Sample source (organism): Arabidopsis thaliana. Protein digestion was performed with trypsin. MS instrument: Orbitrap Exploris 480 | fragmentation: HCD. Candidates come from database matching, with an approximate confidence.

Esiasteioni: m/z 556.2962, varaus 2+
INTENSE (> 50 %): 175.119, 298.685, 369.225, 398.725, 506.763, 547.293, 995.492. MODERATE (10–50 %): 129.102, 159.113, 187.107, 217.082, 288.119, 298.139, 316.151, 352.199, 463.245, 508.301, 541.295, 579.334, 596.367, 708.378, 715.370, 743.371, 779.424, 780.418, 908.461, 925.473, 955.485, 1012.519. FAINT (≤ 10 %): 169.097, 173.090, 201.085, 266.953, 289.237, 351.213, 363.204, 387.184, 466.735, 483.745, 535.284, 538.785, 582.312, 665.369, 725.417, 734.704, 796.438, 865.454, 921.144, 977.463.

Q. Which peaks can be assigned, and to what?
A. 159.113 a2, 169.097 b2-H2O, 173.090 EA-CO internal, 175.119 y1, 187.107 b2, 201.085 EA internal, 217.082 SE internal, 288.119 SEA internal, 298.139 b3-H2O, 298.685 y5 2+, 316.151 b3, 351.213 y3-H2O, 352.199 y3-NH3, 363.204 y6 2+, 369.225 y3, 387.184 b4, 398.725 y7 2+, 463.245 y8 2+, 506.763 y9 2+, 508.301 y4-NH3, 547.293 precursor-H2O 2+, 579.334 y5-NH3, 596.367 y5, 708.378 y6-NH3, 715.370 a7, 725.417 y6, 743.371 b7, 779.424 y7-NH3, 796.438 y7, 908.461 y8-NH3, 925.473 y8, 995.492 y9-NH3, 1012.519 y9

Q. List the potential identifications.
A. VSEAEARPPR
How sure: very high

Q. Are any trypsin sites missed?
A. None.

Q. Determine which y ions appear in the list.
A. y1, y3, y5, y6, y7, y8 and y9.

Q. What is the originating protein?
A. 29 kDa ribonucleoprotein, chloroplastic (CP29A, Q43349), residues 330 to 339; number of other genes with the same peptide: 5.

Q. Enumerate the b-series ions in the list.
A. b2, b3, b4 and b7.